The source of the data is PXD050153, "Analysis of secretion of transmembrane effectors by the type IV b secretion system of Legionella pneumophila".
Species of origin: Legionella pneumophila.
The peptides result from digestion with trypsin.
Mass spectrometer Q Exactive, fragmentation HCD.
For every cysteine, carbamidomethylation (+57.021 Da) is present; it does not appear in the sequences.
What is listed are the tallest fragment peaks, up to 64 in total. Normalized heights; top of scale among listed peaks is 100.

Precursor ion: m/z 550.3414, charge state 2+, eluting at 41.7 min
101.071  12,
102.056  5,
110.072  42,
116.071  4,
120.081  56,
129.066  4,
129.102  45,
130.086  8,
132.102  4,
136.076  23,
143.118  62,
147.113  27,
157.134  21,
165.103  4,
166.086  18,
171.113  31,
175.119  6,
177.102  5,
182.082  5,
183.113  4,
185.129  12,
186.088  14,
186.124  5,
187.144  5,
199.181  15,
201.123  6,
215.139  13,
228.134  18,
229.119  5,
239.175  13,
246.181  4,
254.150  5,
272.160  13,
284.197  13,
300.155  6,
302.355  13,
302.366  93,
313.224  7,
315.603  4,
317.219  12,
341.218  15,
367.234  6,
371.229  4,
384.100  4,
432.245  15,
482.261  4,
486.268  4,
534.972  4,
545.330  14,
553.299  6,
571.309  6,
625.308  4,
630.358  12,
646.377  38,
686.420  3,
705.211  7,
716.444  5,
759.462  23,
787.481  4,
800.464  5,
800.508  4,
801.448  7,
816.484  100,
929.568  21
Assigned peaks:
- y1-H2O+, 129.102
- y1-NH3+, 130.086
- a2+, 143.118
- y1+, 147.113
- b2+, 171.113
- y2+, 246.181
- int GLT-H2O, 254.150
- int GLT, 272.160
- b3+, 284.197
- int LDA, 300.155
- a4+, 313.224
- y3+, 317.219
- b4+, 341.218
- y7-H2O++, 371.229
- y4+, 432.245
- y5+, 545.330
- y6+, 646.377
- y7+, 759.462
- y8+, 816.484
- y9+, 929.568
Ranking:
  GLIGLTLDAVK (confidence 99%)
Modifications: none | Chemical formula: C50H90N12O15 | Calculated mass: 1098.6649 Da | Share of listed intensity explained: 47% | Bond coverage: 9 of 10 | Stretches of unproven order: G1-L2